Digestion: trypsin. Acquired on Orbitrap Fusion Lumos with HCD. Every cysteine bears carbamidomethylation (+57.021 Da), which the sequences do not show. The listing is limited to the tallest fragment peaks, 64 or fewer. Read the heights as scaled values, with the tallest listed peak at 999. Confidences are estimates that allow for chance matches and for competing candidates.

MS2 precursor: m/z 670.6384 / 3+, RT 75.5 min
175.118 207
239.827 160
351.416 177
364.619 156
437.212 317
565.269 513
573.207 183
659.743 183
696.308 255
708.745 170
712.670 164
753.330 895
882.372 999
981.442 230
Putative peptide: GTGLEDELDVVEGMQFDR (confidence 90%)
Monoisotopic mass: 2008.9048 Da
Error: -5.7 ppm
Intensity explained: 74%
Backbone bonds with an ion: 7 of 17
Precursor neutral mass: 2008.893 Da
Specificity: one end was not made by the enzyme
Order taken from the database: G1-V10, F16-D17
Peak labels: 175.12 -> y1 | 437.21 -> y3 | 565.27 -> y4 | 696.31 -> y5 | 753.33 -> y6 | 882.37 -> y7 | 981.44 -> y8